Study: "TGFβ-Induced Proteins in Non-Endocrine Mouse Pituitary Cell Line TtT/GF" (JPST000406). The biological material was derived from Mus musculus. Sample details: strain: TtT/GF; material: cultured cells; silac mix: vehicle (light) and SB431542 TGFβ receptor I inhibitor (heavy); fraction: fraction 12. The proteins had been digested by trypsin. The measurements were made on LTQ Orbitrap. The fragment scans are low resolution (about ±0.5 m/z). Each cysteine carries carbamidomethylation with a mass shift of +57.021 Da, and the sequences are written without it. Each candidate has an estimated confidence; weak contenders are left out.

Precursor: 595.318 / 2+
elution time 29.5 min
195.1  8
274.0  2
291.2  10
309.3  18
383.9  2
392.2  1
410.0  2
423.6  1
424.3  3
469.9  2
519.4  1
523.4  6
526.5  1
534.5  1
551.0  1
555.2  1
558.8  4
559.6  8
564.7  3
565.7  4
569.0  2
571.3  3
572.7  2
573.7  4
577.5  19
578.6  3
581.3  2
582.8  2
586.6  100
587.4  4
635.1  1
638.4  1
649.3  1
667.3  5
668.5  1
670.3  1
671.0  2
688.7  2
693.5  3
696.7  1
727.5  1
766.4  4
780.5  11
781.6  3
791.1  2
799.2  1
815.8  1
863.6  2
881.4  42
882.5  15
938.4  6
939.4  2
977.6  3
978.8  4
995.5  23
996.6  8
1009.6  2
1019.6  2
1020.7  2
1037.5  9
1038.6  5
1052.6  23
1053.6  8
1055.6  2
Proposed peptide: HGNTSGLVDGVK[Label:13C(6)]
Probability correct: 99%
Modified residues: a heavy SILAC label on K12; Theoretical neutral mass: 1188.6194 Da; Share of listed intensity explained: 71%; Bond coverage: 9 of 11; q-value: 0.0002; Organism: Mus musculus; Precursor neutral mass: 1188.621 Da; Order not fixed by the main ion series: N3-T4, G6-L7
Interpreted peaks:
586.6: p-H2O^2+
881.4: y9 or b9
995.5: y10
1052.6: y11
309.3: y3
780.5: y8
291.2: b3-H2O
1037.5: b11
195.1: b2
1053.6: y11 13C
996.6: y10 13C
523.4: y5
938.4: b10
1038.6: b11 13C
667.3: b7
766.4: b8
693.5: y7
977.6: y10-H2O
424.3: y4
781.6: y8 13C
939.4: b10 13C
668.5: b7 13C